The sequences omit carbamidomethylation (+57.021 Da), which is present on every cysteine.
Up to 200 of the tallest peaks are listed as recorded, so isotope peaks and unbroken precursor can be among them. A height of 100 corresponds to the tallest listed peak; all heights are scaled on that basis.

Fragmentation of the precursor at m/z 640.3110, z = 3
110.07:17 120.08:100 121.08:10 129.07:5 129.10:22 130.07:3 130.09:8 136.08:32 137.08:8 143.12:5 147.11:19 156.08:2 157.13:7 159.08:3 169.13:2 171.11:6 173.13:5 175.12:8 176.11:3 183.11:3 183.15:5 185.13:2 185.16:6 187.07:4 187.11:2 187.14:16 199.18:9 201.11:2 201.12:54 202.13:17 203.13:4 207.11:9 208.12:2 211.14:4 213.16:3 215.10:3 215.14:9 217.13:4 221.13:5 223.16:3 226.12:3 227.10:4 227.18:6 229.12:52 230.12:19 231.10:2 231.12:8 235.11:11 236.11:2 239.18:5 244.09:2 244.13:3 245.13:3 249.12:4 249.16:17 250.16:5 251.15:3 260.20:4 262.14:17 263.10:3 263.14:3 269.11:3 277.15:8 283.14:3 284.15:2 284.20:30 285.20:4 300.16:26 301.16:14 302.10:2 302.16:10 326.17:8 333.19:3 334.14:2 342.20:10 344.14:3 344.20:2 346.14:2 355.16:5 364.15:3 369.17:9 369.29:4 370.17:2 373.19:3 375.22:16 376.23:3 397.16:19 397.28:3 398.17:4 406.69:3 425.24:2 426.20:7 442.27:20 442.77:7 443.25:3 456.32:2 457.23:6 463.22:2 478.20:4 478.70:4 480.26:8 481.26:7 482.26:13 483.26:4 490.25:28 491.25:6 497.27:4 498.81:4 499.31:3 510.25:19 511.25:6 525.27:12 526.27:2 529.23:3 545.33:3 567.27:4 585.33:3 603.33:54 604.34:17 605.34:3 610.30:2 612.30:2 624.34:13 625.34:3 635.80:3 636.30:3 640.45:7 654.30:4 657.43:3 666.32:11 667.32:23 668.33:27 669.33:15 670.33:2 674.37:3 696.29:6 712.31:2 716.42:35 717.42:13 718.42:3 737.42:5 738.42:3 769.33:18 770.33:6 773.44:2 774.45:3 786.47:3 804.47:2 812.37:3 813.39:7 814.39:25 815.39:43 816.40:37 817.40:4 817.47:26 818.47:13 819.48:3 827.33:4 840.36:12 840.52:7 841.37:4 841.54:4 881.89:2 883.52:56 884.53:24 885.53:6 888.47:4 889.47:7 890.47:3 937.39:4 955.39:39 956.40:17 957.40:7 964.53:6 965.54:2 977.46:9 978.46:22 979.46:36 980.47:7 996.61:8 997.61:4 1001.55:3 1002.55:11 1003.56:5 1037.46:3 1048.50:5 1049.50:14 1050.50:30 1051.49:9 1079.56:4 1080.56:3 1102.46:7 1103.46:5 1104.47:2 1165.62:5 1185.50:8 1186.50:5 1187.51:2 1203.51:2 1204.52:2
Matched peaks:
147.11  y1
262.14  y2
375.22  y3
490.25  y4
603.33  y5
716.42  y6
817.47  y7
964.53  y8
1079.56  y9
129.07  b2
397.16  b4
510.25  b5
567.27  b6
654.30  b7
769.33  b8
840.36  b9
955.39  b10
478.20  b10^2
1102.46  b11
1203.51  b12
129.10  y1-18
130.09  y1-17
244.13  y2-18
585.33  y5-18
668.33  y12-17^2
636.30  b7-18
937.39  b10-18
1185.50  b12-18
369.17  a4
482.26  a5
812.37  a9
302.10  int. DAD
334.14  int. ADF
342.20  int. IID
344.14  int. DLD
346.14  int. DFT-18
364.15  int. DFT
443.25  int. TIID
457.23  int. IDLD
110.07  H immonium
120.08  F immonium
121.08  F immonium+i
263.14  y2+i
370.17  a4+i
376.23  y3+i
398.17  b4+i
478.70  b10^2+i
483.26  a5+i
491.25  y4+i
511.25  b5+i
717.42  y6+i
718.42  y6+2i
770.33  b8+i
818.47  y7+i
819.48  y7+2i
841.37  b9+i
956.40  b10+i
957.40  b10+2i
965.54  y8+i
1080.56  y9+i
1103.46  b11+i
1104.47  b11+2i
1186.50  b12-18+i
1187.51  b12-18+2i
1204.52  b12+i
Rank 1: GAMHIGSDADFTIIDLDK (99%)
Modified residues: none
Matched intensity: 38%
Backbone bonds with an ion: 15 of 17
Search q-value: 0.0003
Observed mass: 1917.911 Da
Likely interfering peptide: IYLDVEGDIIK/2 at m/z 639.35, with y2 260.20, b2 277.15, y5 545.33, b5 604.34, y6 674.37, y7 773.44, y8 888.47, y9 1001.55

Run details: Proteolysis was carried out with trypsin. Mass spectrometer Orbitrap Exploris 480, fragmentation HCD.